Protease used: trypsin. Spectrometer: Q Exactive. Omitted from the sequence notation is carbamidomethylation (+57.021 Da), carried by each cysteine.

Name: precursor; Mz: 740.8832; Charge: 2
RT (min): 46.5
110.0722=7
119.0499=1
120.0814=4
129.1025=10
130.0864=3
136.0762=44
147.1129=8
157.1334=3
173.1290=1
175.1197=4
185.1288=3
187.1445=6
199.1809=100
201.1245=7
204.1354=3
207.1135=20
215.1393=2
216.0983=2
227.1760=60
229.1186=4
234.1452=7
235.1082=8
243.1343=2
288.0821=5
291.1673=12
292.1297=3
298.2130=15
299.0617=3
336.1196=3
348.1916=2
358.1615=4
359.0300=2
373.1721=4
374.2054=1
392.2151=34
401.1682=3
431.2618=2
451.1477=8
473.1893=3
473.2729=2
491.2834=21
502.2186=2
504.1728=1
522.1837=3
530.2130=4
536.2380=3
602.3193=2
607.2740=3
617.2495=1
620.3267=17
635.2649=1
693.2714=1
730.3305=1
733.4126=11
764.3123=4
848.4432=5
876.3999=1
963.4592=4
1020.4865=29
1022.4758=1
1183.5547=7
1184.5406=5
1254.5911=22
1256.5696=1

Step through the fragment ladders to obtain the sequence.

Charge 2+ and m/z 740.8832 put the neutral mass of the precursor at 1479.752 Da.

y ladder, starting at 19.018 for water plus a proton, read from the C-terminus:
y1 147.1129: +128.0951 = K
y2 234.1452: +87.0323 = S
y3 291.1673: +57.0221 = G
y4 392.2151: +101.0478 = T
y5 491.2834: +99.0683 = V
y6 620.3267: +129.0433 = E
y7 733.4126: +113.0859 = L/I
y8 848.4432: +115.0306 = D
y9 963.4592: +115.0160 = D
y10 1020.4865: +57.0273 = G
y11 1183.5547: +163.0682 = Y
y12 1254.5911: +71.0364 = A
Gap from the last y ion to MH+: 226.17 = a mass that would fit L/I + L/I

Reading from the N-terminal end, the b series starts at a proton (1.007):
b2 227.1760: +226.1687 = a mass that would fit L/I + L/I
b3 298.2130: +71.0370 = A

Sequence with mass gaps: <gap 226.1687>AYGDDLEVTGSK. Any L could be I.

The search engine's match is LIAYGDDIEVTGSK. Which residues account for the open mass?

The gap of 226.1687 is LI, calculated 226.168.
The whole peptide comes to 1479.746 Da, against 1479.752 measured.

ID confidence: very high
Annotated peaks: 147.11 (y1); 234.15 (y2); 291.17 (y3); 392.22 (y4); 491.28 (y5); 620.33 (y6); 733.41 (y7); 848.44 (y8); 963.46 (y9); 1020.49 (y10); 1183.55 (y11); 1254.59 (y12); 227.18 (b2); 298.21 (b3); 129.10 (y1-H2O); 130.09 (y1-NH3); 374.21 (y4-H2O); 473.27 (y5-H2O); 602.32 (y6-H2O); 199.18 (a2); 157.13 (int. IA-CO); 173.13 (int. VT-CO); 185.13 (int. IA); 201.12 (int. VT); 207.11 (int. AY-CO); 215.14 (int. IE-CO); 229.12 (int. DI); 235.11 (int. AY); 243.13 (int. IE); 288.08 (int. GDD); 292.13 (int. AYG); 336.12 (int. YGD); 348.19 (int. IAY); 358.16 (int. DIE); 401.17 (int. GDDI); 451.15 (int. YGDD); 473.19 (int. DDIE); 136.08 (imm Y)